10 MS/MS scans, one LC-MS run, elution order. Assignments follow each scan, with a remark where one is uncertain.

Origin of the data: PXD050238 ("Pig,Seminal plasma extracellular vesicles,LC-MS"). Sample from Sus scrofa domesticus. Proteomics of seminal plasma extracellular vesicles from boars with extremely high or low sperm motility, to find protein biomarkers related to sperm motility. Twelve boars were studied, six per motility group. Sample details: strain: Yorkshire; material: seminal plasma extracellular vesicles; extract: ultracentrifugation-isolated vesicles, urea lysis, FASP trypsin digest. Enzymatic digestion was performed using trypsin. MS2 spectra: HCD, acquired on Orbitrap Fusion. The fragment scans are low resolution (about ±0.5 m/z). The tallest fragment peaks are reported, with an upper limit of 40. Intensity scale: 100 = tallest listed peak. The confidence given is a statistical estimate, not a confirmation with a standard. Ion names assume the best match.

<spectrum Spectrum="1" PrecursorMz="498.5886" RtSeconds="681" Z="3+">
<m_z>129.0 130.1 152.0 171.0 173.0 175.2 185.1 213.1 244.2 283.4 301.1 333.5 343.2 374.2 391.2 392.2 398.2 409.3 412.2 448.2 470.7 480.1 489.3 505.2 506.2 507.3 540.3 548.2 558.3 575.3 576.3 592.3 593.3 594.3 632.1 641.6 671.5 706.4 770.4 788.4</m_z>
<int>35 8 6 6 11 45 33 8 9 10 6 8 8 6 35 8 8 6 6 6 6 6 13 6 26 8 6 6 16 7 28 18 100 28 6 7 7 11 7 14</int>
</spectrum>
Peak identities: {"593.3": "y5", "175.2": "y1", "391.2": "y3", "185.1": "a2", "576.3": "y5-NH3", "594.3": "y5 iso1", "506.2": "y4", "788.4": "b8", "489.3": "y4-NH3", "706.4": "y6", "507.3": "y4 iso1", "213.1": "b2", "392.2": "y3 iso1", "770.4": "b8-H2O", "575.3": "y5-H2O", "540.3": "b5-NH3", "374.2": "y3-NH3"}
Assignment: VIKDTSGSISN[Deamidated]TDR (high)
Precursor mass error: +4.7 ppm; Bonds covered: 6 of 13; Neutral mass: 1492.744 Da

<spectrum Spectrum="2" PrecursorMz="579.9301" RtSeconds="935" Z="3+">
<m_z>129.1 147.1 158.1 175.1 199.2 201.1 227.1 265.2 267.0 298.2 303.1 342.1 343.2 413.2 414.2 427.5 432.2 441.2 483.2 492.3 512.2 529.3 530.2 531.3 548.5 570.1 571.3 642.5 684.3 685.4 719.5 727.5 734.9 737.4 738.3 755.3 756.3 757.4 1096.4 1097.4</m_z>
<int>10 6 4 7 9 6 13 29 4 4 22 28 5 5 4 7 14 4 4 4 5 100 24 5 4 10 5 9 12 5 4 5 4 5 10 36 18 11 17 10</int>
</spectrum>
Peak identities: {"529.3": "y5", "755.3": "b7", "265.2": "y5++", "530.2": "y5 iso1", "303.1": "y3", "756.3": "b7 iso1", "1096.4": "b10", "432.2": "y4", "684.3": "b6", "757.4": "y7", "570.1": "b5", "1097.4": "b10 iso1", "738.3": "b7-NH3", "642.5": "y6", "147.1": "a2", "685.4": "b6 iso1", "413.2": "a4", "512.2": "y5-NH3", "737.4": "b7-H2O", "492.3": "y9++", "441.2": "b4"}
Assignment: SSEHENAPEN[Deamidated]IPEAGR (high)
Precursor mass error: +4.8 ppm; Bonds covered: 9 of 15; Source protein: PDZK1-interacting protein 1 (PDZK1IP1, A0A8D1PTS6); Location: 92-107; Neutral mass: 1736.768 Da

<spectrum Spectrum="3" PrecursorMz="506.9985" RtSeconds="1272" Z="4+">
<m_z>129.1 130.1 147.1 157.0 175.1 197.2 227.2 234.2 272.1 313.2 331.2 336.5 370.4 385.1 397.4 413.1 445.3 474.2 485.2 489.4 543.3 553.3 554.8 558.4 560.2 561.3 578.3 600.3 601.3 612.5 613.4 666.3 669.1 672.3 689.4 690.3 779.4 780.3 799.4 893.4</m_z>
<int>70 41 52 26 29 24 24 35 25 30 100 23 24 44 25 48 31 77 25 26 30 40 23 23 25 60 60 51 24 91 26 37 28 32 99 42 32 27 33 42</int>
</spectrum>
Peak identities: {"331.2": "y3 or a3", "689.4": "b6", "612.5": "y12++", "474.2": "b4", "129.1": "y1-H2O", "561.3": "b5", "147.1": "y1", "690.3": "b6 iso1", "234.2": "y2", "799.4": "y8", "672.3": "b6-NH3", "445.3": "y4", "543.3": "b5-H2O", "313.2": "y9+++ or y3-H2O", "669.1": "y13++", "370.4": "y11+++", "227.2": "b2-NH3", "554.8": "y11++", "558.4": "y5"}
Assignment: SRDDSQLN[Deamidated]GDHGALLNPSK (fairly high)
Precursor mass error: +4.4 ppm; Bonds covered: 10 of 18; Source protein: Cell cycle control protein (TMEM30A, A0A8D1F655); Location: 137-155; Neutral mass: 2023.965 Da

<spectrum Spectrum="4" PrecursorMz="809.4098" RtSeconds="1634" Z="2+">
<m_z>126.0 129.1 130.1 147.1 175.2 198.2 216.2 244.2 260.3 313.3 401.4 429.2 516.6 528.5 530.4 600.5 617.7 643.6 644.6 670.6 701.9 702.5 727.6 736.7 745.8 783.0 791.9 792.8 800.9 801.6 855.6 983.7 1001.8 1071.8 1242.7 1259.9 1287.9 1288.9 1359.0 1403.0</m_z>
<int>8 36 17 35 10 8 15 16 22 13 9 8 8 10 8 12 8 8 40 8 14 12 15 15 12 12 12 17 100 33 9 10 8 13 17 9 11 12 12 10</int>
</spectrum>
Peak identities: {"800.9": "parent-H2O++", "644.6": "y11++", "129.1": "y1-H2O", "147.1": "y1", "260.3": "y2", "1242.7": "b11-NH3", "736.7": "b13++ or y13-H2O++", "216.2": "b2", "701.9": "y12++", "1071.8": "y9", "313.3": "b3-H2O", "600.5": "b6-H2O or y5-NH3", "1359.0": "b12", "745.8": "y13++", "1287.9": "y11", "1403.0": "y12", "983.7": "b9-H2O or y8-NH3", "401.4": "b4-NH3", "198.2": "b2-H2O", "617.7": "y5", "1001.8": "b9", "530.4": "b5-NH3"}
Assignment: QSN[Deamidated]SEANLREEVLK (high)
Precursor mass error: +2.8 ppm; Bonds covered: 7 of 13; Neutral mass: 1616.805 Da

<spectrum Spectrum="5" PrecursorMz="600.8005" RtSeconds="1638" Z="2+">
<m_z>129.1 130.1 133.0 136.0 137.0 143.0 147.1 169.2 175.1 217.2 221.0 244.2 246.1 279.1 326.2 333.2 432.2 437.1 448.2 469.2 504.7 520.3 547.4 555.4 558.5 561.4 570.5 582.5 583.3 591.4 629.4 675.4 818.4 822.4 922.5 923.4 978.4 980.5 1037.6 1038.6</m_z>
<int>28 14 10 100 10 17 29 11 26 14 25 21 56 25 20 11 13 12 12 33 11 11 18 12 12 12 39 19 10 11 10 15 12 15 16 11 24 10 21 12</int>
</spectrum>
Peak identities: {"246.1": "y2", "147.1": "y1", "129.1": "y1-H2O", "221.0": "b2", "1037.6": "y10", "547.4": "y5", "675.4": "y6", "822.4": "y7", "432.2": "y4", "1038.6": "y10 iso1", "333.2": "y3", "923.4": "y8", "980.5": "y9"}
Assignment: YGGTFQN[Deamidated]VSVK (high)
Precursor mass error: +3.5 ppm; Bonds covered: 10 of 10; Neutral mass: 1199.586 Da

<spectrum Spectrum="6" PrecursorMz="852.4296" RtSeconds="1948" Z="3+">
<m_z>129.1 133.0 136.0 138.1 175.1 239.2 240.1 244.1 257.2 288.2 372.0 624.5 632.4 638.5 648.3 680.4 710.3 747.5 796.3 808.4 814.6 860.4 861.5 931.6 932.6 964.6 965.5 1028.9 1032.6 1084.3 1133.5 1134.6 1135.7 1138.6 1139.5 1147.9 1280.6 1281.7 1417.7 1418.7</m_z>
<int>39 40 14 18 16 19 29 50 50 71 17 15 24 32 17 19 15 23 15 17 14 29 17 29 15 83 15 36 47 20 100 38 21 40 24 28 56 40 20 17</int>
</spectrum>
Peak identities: {"1133.5": "y10", "964.6": "y16++", "288.2": "y2", "1280.6": "y11", "244.1": "b2", "1032.6": "y9", "1138.6": "b9", "1281.7": "y11 iso1", "1028.9": "y17++", "638.5": "b10++", "931.6": "y8", "860.4": "y7", "1139.5": "b9 iso1", "747.5": "y6", "1417.7": "y12", "372.0": "b3", "1418.7": "y12 iso1", "861.5": "y7 iso1", "808.4": "y20-H2O+++ or y20-NH3+++", "175.1": "y1", "932.6": "y8 iso1", "136.0": "imm Y"}
Assignment: DQQQKPLYHHFTTAINTEN[Deamidated]IR (medium); DQQQKPLYHHFTTAIN[Deamidated]TENIR (very low)
Too few site-determining ions to place the modification firmly.
Neutral mass: 2554.267 Da

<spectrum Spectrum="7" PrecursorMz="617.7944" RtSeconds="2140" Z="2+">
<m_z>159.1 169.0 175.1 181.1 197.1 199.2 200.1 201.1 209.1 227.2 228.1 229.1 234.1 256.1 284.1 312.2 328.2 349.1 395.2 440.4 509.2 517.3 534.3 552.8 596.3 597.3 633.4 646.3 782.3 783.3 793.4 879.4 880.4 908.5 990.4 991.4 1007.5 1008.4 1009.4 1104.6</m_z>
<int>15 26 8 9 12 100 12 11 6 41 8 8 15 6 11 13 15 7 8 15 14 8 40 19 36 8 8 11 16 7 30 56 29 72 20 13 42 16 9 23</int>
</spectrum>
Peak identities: {"199.2": "a2", "879.4": "y7", "227.2": "b2", "596.3": "y5", "880.4": "y7 iso1", "990.4": "y8-H2O", "782.3": "y6", "1008.4": "y8", "440.4": "y7++", "234.1": "y2", "159.1": "imm W", "328.2": "a3", "509.2": "y4", "1009.4": "y8 iso1", "597.3": "y5 iso1", "783.3": "y6 iso1", "349.1": "y3", "209.1": "b2-H2O"}
Assignment: LIEPWSC[Carbamidomethyl]N[Deamidated]SK (high)
Precursor mass error: +3.5 ppm; Bonds covered: 7 of 9; Neutral mass: 1233.574 Da

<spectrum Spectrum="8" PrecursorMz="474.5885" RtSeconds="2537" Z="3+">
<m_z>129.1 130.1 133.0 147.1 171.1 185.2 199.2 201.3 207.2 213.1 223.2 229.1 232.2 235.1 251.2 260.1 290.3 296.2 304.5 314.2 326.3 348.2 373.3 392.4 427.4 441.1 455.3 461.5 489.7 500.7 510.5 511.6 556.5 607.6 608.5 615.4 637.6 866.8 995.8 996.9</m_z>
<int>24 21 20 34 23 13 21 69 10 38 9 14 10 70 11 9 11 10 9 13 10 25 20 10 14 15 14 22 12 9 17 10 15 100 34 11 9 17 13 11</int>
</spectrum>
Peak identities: {"607.6": "y5", "147.1": "y1", "608.5": "y5 iso1", "199.2": "b2", "373.3": "y3", "510.5": "y4", "866.8": "y7", "556.5": "b5", "427.4": "b4", "995.8": "y8", "314.2": "b3", "489.7": "y8-H2O++", "296.2": "b3-H2O", "304.5": "y5++", "260.1": "y2"}
Assignment: TPN[Deamidated]IEC[Carbamidomethyl]VPHLIK (high)
Precursor mass error: +3.7 ppm; Bonds covered: 9 of 11; Neutral mass: 1420.744 Da

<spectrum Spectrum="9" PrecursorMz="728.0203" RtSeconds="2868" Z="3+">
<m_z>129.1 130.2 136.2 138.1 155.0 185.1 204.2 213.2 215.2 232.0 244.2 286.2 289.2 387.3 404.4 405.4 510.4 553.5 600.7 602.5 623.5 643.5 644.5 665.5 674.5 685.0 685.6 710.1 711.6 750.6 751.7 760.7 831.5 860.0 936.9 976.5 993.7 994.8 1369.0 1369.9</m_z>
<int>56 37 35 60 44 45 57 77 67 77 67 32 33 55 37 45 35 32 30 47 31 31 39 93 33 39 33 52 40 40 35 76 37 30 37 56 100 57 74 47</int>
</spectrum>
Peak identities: {"993.7": "y8", "232.0": "b2", "244.2": "y2", "994.8": "y8 iso1", "204.2": "a2", "129.1": "y1-H2O", "510.4": "y4", "289.2": "b3", "623.5": "y5"}
Assignment: AC[Carbamidomethyl]GFN[Deamidated]TVTTHVPWSLHEPK (fairly high)
Precursor mass error: +3.5 ppm; Bonds covered: 6 of 18; Source protein: Uncharacterized protein (LOC110255463, I3LVS2); Location: 89-107; Neutral mass: 2181.039 Da

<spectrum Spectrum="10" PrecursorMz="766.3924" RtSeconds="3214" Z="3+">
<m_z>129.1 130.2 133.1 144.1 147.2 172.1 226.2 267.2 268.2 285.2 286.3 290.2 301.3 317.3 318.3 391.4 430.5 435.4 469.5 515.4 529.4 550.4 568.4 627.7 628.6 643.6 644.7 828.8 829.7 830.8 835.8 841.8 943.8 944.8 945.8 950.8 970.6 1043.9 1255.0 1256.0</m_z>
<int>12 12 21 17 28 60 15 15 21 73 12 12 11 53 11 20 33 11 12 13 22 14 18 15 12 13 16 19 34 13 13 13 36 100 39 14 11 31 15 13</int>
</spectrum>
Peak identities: {"944.8": "y9", "285.2": "b3", "172.1": "b2", "317.3": "y3", "945.8": "y9 iso1", "829.7": "y8", "430.5": "y4", "1043.9": "y10", "147.2": "y1", "529.4": "y5", "644.7": "y6", "1255.0": "b11", "267.2": "b3-H2O", "950.8": "y17++", "1256.0": "b11 iso1", "830.8": "y8 iso1", "835.8": "y15++"}
Assignment: NGLLTEHSIC[Carbamidomethyl]EVN[Deamidated]GQN[Deamidated]VIGLK (low); NGLLTEHSIC[Carbamidomethyl]EVN[Deamidated]GQNVIGLK isolated at M+1 (very low); NGLLTEHSIC[Carbamidomethyl]EVN[Deamidated]GQ[Deamidated]NVIGLK (very low)
Source protein: Syndecan binding protein (SDCBP, A0A8D1PT18); Location: 293-313; Neutral mass: 2296.155 Da